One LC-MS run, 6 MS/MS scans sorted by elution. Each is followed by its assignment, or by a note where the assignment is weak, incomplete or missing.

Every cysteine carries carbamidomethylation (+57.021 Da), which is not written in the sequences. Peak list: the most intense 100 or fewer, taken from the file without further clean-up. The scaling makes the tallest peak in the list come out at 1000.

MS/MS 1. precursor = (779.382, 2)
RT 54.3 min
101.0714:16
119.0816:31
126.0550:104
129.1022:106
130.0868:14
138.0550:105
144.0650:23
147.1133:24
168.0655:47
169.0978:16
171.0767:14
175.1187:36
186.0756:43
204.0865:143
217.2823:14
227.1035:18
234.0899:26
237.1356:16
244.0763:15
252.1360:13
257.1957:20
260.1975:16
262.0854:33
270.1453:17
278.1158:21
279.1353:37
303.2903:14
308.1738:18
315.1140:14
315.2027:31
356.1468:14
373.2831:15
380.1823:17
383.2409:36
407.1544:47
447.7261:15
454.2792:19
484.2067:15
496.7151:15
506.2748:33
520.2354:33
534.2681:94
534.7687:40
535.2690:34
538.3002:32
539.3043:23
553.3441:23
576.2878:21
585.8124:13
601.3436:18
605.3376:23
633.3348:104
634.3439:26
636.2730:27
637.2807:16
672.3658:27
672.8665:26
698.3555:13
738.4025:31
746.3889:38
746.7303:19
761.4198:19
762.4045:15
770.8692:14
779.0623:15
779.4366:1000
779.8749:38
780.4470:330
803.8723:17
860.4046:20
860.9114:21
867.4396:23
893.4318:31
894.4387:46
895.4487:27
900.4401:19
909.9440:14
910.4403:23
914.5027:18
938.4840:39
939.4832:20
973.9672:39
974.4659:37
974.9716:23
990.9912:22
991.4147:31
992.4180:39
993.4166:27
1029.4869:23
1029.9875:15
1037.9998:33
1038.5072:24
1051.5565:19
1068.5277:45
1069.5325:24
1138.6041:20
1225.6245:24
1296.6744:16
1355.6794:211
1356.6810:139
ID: CTASSLAEHQANLR
Conf.: 0.90
Modifications: only the fixed ones
Matched intensity: 8%
Protein match: Ras/Rap GTPase-activating protein SynGAP (SYNGAP1, Q96PV0)
Measured neutral mass: 1556.749 Da
Interpreted peaks: 101.0714 imm(Q); 175.1187 y1; 234.0899 a2; 244.0763 b2-H2O; 262.0854 b2; 315.1140 b3-H2O; 601.3436 y5; 738.4025 y6; 770.8692 parent-NH3²⁺; 867.4396 y7; 938.4840 y8; 939.4832 y8 13C; 1051.5565 y9; 1138.6041 y10; 1225.6245 y11; 1296.6744 y12

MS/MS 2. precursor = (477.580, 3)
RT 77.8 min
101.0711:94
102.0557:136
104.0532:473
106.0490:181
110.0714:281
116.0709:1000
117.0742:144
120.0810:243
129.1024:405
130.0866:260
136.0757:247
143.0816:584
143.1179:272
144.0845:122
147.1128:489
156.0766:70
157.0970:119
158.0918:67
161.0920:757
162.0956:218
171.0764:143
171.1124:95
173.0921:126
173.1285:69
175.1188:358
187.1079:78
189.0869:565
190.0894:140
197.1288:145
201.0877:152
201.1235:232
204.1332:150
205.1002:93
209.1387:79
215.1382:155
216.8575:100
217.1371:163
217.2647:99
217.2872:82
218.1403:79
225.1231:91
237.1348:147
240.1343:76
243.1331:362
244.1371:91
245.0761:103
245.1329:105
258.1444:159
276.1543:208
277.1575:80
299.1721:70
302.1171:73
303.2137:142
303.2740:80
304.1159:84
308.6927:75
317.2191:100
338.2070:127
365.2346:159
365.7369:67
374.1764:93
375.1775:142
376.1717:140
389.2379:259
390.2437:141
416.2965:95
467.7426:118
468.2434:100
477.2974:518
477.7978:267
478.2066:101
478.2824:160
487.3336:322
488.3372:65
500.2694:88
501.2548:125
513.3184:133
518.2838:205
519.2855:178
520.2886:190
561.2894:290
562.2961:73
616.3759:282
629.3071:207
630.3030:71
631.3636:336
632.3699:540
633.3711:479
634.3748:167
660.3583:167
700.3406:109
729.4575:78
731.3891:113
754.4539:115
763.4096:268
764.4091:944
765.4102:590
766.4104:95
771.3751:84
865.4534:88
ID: HVTYAGAAVDELGK
Conf.: 0.99
Modifications: none
Matched intensity: 18%
Protein match: Phosphatidylethanolamine-binding protein 1 (PEBP1, P30086)
Measured neutral mass: 1429.718 Da
Interpreted peaks: 102.0557 imm(E); 110.0714 imm(H); 129.1024 y1-H2O; 130.0866 y1-NH3; 136.0757 imm(Y); 147.1128 y1; 187.1079 y2-NH3; 204.1332 y2; 209.1387 a2; 237.1348 b2; 317.2191 y3; 501.2548 b4; 561.2894 y5; 562.2961 y5 13C; 629.3071 b6; 660.3583 y6; 700.3406 b7; 731.3891 y7; 771.3751 b8

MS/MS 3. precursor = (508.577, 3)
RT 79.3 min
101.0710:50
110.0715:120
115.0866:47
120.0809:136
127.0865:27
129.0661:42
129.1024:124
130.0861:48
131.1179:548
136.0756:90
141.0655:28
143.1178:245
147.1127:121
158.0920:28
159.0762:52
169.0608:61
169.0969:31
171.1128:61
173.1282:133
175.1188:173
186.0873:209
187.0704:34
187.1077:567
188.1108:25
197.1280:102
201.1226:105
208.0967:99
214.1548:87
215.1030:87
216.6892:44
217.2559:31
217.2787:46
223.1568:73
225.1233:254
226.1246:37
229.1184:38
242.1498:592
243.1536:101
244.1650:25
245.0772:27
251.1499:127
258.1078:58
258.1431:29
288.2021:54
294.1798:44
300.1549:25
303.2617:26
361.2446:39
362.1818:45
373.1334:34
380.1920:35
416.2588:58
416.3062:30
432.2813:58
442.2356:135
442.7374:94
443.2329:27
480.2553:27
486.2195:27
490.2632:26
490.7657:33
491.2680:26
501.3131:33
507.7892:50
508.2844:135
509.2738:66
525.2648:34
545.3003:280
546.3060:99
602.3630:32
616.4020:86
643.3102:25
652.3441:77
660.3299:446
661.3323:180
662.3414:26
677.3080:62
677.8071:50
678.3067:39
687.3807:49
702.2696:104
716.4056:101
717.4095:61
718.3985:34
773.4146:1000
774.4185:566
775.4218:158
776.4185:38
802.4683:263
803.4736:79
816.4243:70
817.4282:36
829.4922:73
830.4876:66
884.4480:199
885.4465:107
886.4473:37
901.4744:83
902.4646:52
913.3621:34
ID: AVADREDDPNFFK
Conf.: 0.40
Alternatives: something unlisted, 0.60
Measured neutral mass: 1522.709 Da
Interpreted peaks: 120.0809 imm(F); 129.1024 y1-H2O; 130.0861 y1-NH3; 143.1178 a2; 147.1127 y1; 171.1128 b2; 214.1548 a3; 242.1498 b3; 243.1536 b3 13C; 294.1798 y2; 652.3441 y5; 677.3080 y11²⁺; 677.8071 y11²⁺ 13C; 678.3067 y11²⁺ 13C2

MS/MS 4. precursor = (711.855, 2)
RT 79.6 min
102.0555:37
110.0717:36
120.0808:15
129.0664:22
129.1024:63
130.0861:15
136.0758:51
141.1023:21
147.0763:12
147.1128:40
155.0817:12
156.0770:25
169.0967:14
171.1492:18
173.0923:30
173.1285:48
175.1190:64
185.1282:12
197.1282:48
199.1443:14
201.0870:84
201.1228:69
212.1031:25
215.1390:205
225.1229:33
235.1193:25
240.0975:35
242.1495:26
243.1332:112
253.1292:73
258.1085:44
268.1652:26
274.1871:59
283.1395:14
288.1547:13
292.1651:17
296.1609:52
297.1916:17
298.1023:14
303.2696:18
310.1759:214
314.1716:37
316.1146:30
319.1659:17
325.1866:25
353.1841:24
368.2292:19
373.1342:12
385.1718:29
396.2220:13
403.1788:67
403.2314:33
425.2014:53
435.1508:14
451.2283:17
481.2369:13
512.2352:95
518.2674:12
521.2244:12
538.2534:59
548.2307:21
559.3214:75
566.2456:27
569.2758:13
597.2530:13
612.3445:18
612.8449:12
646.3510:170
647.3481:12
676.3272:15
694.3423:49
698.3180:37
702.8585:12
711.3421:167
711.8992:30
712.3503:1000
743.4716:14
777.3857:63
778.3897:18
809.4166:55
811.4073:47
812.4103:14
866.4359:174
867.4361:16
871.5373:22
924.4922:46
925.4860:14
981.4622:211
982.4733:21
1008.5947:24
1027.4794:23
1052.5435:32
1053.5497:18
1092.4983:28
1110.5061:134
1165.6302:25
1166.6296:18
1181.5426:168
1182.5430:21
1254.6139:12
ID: APGGLSYPAASPTPH
Conf.: 0.90
Modifications: none
Matched intensity: 9%
Protein match: Protein YIF1B (YIF1B, Q5BJH7)
Measured neutral mass: 1421.695 Da
Interpreted peaks: 110.0717 imm(H); 136.0758 imm(Y); 141.1023 a2; 156.0770 y1; 169.0967 b2; 235.1193 y2-H2O; 253.1292 y2; 283.1395 b4; 368.2292 a5; 396.2220 b5; 451.2283 y4; 538.2534 y5; 676.3272 y14²⁺; 777.3857 y8; 778.3897 y8 13C; 1027.4794 y10; 1254.6139 y13

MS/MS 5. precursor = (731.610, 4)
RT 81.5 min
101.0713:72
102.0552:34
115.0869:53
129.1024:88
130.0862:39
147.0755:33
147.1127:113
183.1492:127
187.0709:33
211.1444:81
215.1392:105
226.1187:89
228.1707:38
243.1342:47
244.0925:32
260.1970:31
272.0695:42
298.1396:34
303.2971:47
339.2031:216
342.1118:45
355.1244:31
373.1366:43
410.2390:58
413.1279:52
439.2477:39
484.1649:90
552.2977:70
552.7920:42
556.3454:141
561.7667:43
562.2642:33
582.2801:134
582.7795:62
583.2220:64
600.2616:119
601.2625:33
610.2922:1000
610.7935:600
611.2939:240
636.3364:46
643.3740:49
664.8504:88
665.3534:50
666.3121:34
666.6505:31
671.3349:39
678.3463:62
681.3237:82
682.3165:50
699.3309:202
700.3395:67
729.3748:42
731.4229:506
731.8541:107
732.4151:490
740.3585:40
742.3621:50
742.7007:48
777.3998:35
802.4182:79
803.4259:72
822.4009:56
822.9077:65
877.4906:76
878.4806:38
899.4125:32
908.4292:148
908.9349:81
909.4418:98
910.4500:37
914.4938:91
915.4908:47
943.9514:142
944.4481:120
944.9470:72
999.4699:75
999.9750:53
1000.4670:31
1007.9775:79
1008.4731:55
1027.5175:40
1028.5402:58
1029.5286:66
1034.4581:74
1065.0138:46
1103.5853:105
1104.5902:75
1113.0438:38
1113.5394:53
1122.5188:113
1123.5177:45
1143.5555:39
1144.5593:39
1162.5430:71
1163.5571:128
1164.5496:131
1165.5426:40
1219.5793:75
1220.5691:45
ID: QEN[+0.9840]GAVVPLQAGDGEEGPAPEPHSPPSKK
Conf.: 0.95
Modifications: deamidation on N3
Matched intensity: 39%
Protein match: Proline-rich transmembrane protein 2 (PRRT2, Q7Z6L0)
Measured neutral mass: 2922.411 Da
Interpreted peaks: 101.0713 a1; 102.0552 imm(E); 129.1024 y1-H2O; 130.0862 y1-NH3; 147.1127 y1; 226.1187 int GPA; 244.0925 int N[+0.9840]GA; 298.1396 int APE; 339.2031 int PLQ; 355.1244 b3-H2O; 373.1366 b3; 410.2390 int PLQA; 413.1279 b4-NH3; 439.2477 y8²⁺; 484.1649 b5-NH3; 552.2977 y10²⁺; 556.3454 y5; 600.2616 b6; 601.2625 b6 13C; 636.3364 y12²⁺; 643.3740 y6; 664.8504 y13²⁺; 665.3534 y13²⁺ 13C; 671.3349 a7; 681.3237 b7-H2O; 699.3309 b7; 700.3395 b7 13C; 729.3748 y14²⁺; 742.3621 y22³⁺; 742.7007 y22³⁺ 13C; 822.4009 y16²⁺; 822.9077 y16²⁺ 13C; 877.4906 y8; 899.4125 y18-H2O²⁺; 908.4292 y18²⁺; 908.9349 y18²⁺ 13C; 909.4418 y18²⁺ 13C2; 943.9514 y19²⁺; 944.4481 y19²⁺ 13C; 944.9470 y19²⁺ 13C2; 999.4699 y20-NH3²⁺; 999.9750 y20-NH3²⁺ 13C; 1007.9775 y20²⁺; 1008.4731 y20²⁺ 13C; 1103.5853 y10; 1104.5902 y10 13C; 1113.0438 y22²⁺; 1113.5394 y22²⁺ 13C

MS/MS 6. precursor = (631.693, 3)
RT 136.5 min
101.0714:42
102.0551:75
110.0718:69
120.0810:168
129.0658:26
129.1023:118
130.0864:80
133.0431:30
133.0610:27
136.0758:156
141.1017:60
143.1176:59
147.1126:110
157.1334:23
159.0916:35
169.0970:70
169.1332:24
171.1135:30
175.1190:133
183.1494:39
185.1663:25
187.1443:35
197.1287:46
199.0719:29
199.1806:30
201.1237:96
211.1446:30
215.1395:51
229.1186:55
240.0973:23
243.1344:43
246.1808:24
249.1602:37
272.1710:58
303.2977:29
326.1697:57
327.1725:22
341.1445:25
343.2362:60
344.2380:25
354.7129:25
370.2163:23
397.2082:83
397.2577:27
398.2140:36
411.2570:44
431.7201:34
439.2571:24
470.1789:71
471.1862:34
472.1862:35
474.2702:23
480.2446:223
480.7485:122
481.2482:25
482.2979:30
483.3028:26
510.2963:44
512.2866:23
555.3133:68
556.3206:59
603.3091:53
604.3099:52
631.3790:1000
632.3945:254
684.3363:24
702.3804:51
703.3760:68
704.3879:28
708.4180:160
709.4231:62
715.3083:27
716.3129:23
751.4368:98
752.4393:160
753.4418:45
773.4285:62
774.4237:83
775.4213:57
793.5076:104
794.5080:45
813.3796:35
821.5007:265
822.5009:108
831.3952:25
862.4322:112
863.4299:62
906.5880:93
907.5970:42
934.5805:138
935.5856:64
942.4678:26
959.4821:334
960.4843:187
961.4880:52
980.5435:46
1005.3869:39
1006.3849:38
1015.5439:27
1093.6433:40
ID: VNRPALGILPPENFVEK
Conf.: 0.85
Alternatives: something unlisted, 0.15
Modifications: none
Matched intensity: 40%
Protein match: 4-aminobutyrate aminotransferase, mitochondrial (ABAT, P80404)
Measured neutral mass: 1892.057 Da
Interpreted peaks: 102.0551 imm(E); 120.0810 imm(F); 129.1023 y1-H2O; 130.0864 y1-NH3; 147.1126 y1; 341.1445 int PEN; 354.7129 b7²⁺; 370.2163 b3; 411.2570 b8²⁺; 431.7201 y7²⁺; 480.2446 y8²⁺; 480.7485 y8²⁺ 13C; 481.2482 y8²⁺ 13C2; 684.3363 int PPENFV; 708.4180 b7; 709.4231 b7 13C; 793.5076 a8; 794.5080 a8 13C; 821.5007 b8; 822.5009 b8 13C; 862.4322 y7; 863.4299 y7 13C; 906.5880 a9; 907.5970 a9 13C; 934.5805 b9; 935.5856 b9 13C; 942.4678 y8-NH3; 959.4821 y8; 960.4843 y8 13C; 961.4880 y8 13C2

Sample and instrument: The sample is from Homo sapiens. Experimental condition: material: brain tissue; clinical group: idiopathic Parkinson's disease. Enzyme used for proteolysis: trypsin. Instrument = Q Exactive HF; fragmentation = HCD.